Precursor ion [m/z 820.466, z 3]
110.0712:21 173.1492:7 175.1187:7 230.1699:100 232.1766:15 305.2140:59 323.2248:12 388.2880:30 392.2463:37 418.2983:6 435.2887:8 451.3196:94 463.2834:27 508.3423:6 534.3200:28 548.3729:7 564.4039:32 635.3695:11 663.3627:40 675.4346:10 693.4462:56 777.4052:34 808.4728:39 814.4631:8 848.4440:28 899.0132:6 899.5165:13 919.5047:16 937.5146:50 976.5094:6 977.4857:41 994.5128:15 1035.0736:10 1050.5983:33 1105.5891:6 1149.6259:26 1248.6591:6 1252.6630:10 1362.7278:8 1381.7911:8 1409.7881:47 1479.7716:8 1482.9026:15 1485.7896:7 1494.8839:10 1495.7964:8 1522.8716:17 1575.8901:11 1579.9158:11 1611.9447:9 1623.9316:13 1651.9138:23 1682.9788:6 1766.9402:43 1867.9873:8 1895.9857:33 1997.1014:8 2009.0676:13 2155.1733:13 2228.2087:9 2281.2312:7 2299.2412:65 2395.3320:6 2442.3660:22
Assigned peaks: y1 at 451.32; tag ion at 305.21; y3 at 693.45; y5 at 937.51; b8 at 1409.79; b11 at 1766.94; b7 at 977.49; b4 at 663.36; y4 at 808.47; b1 at 392.25; b5 at 777.41; b12 at 1895.99; y6 at 1050.60; y2 at 564.40; b6 at 848.44; b3 at 534.32; b2 at 463.28; b10 at 1651.91; b9 at 1522.87; y5-18 at 919.50; y7 at 1482.90; b13 at 2009.07; a4 at 635.37; y3-18 at 675.43; a9 at 1494.88; y8 at 1611.94; a8 at 1381.79; y12 at 1997.10; a2 at 435.29; p-18^3 at 814.46; a12 at 1867.99; y10^2 at 899.01; y9 at 1682.98
Rank 1: (tmtpro)-SAAENAEK(tmtpro)IEDELK(tmtpro) (confidence 99%)
Modified residues: a TMTpro tag on the N-terminus, a TMTpro tag on K8 and a TMTpro tag on K14
Calculated mass: 2458.3737 Da
Measured neutral mass: 2458.376 Da

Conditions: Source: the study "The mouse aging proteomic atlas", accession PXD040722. Material from Mus musculus was analysed. Sample conditions: strain: C57BL/6J; genotype: wild type; mixed in run: ages 6, 15, 24 and 30 months. Cleavage enzyme: trypsin. Measurements were performed with Orbitrap Fusion Lumos as the instrument.